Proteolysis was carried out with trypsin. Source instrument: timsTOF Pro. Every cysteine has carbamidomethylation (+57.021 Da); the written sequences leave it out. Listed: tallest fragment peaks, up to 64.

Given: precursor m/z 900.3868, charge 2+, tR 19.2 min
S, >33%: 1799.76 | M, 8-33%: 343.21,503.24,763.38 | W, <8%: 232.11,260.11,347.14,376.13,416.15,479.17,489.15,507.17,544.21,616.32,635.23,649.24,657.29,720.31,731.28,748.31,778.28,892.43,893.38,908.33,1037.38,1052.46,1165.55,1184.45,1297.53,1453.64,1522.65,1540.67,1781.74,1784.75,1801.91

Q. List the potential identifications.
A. CVSCQLCEFICPAR (prob. 99%)

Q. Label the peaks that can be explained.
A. [(343.21, "y3"), (503.24, "y4"), (616.32, "y5"), (763.38, "y6"), (892.43, "y7"), (1052.46, "y8"), (1165.55, "y9"), (1453.64, "y11"), (1540.67, "y12"), (260.11, "b2"), (347.14, "b3"), (507.17, "b4"), (635.23, "b5"), (748.31, "b6"), (908.33, "b7"), (1037.38, "b8"), (1184.45, "b9"), (1297.53, "b10"), (1522.65, "y12-H2O"), (489.15, "b4-H2O"), (731.28, "b6-NH3"), (232.11, "a2"), (479.17, "a4"), (720.31, "a6"), (1799.76, "parent"), (376.13, "int SCQ")]

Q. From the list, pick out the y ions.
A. y3, y4, y5, y6, y7, y8, y9, y11 and y12.

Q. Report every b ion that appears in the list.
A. b2, b3, b4, b5, b6, b7, b8, b9 and b10.

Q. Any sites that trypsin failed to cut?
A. No missed cleavages.